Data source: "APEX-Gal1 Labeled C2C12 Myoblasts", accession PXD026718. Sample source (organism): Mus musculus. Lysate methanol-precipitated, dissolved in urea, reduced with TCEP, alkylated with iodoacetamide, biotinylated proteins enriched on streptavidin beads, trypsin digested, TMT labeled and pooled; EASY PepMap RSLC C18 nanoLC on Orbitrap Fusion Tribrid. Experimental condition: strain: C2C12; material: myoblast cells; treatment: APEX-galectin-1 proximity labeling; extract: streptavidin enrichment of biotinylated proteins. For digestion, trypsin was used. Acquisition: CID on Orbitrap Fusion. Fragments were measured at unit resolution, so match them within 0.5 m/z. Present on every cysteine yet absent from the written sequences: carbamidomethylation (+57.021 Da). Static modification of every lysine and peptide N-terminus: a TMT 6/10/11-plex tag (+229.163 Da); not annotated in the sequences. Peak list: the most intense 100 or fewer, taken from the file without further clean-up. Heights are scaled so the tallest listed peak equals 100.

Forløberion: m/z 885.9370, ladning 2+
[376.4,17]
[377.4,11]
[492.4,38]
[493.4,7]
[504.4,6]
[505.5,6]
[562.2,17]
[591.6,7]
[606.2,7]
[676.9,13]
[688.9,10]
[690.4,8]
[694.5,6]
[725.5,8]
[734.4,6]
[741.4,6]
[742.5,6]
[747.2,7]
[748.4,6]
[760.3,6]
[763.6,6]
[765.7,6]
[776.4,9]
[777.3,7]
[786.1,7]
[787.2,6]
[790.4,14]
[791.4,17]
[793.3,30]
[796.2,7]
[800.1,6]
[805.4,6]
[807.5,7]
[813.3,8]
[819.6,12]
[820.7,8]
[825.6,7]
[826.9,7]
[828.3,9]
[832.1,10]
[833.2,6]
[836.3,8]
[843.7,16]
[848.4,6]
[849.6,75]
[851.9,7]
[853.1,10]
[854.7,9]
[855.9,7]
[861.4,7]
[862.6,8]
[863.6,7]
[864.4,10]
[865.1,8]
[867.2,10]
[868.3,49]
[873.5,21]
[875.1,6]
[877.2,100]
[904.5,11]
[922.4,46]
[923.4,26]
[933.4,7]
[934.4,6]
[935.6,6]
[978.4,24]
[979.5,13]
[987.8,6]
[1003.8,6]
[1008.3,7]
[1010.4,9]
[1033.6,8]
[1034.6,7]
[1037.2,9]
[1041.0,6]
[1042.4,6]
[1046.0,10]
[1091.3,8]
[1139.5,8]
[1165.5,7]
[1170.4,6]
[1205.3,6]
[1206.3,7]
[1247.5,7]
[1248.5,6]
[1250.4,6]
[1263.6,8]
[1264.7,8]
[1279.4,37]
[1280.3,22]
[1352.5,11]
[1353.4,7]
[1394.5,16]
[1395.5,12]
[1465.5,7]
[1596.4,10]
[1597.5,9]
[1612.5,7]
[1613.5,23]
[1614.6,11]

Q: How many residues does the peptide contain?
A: A total of 12 residues.

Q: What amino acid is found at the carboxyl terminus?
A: Arginine, i.e. R.

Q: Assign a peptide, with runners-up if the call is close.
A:
- FDNQDELNFLMR | 0.99

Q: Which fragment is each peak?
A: 492.4 (b2), 493.4 (b2 isotope), 606.2 (b3), 688.9 (y11-H2O^2+), 734.4 (b4), 793.3 (y6), 832.1 (b5-NH3), 833.2 (b5-NH3 isotope), 849.6 (b5), 877.2 (prec-H2O^2+), 922.4 (y7), 923.4 (y7 isotope), 978.4 (b6), 979.5 (b6 isotope), 1037.2 (y8), 1091.3 (b7), 1165.5 (y9), 1205.3 (b8), 1279.4 (y10), 1280.3 (y10 isotope), 1352.5 (b9), 1353.4 (b9 isotope), 1394.5 (y11), 1395.5 (y11 isotope), 1465.5 (b10)